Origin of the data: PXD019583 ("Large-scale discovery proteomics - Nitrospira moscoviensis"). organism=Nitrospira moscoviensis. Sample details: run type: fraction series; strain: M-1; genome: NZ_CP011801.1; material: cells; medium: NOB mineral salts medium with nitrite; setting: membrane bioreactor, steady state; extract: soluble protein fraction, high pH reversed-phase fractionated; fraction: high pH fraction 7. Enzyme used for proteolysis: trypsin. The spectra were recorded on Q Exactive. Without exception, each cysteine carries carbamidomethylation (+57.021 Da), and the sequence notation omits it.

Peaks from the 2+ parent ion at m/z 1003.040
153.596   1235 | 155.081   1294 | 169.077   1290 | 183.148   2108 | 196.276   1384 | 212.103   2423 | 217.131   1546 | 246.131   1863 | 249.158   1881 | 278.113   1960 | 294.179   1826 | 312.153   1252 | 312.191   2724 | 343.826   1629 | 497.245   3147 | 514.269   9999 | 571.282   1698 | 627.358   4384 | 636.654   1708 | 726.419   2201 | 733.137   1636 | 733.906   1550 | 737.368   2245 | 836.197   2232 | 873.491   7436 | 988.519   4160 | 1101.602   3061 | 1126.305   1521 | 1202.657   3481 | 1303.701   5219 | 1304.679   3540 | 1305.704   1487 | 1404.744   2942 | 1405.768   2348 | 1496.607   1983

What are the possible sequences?
IYGGPLTTTIDFVLPNQR
Match confidence: 99%

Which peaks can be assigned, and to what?
155.08 -> internal GP, 212.10 -> internal PN, 249.16 -> a(2), 278.11 -> internal YGG, 294.18 -> internal PLT-H2O, 312.19 -> internal PLT, 497.25 -> y(4)-NH3, 514.27 -> y(4), 627.36 -> y(5), 726.42 -> y(6), 873.49 -> y(7), 988.52 -> y(8), 1101.60 -> y(9), 1202.66 -> y(10), 1303.70 -> y(11), 1404.74 -> y(12)

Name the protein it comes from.
Rieske iron-sulfur protein (NITMOv2_4519, A0A0K2GIW0), residues 225 to 242.

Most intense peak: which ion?
The identity of the m/z 514.269 peak is y(4): the last 4 residues (PNQR), charge 1+.

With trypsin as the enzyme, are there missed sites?
The peptide contains none.

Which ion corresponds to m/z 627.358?
The peak at m/z 627.358 belongs to y(5), i.e. the last 5 residues (LPNQR), charge 1+.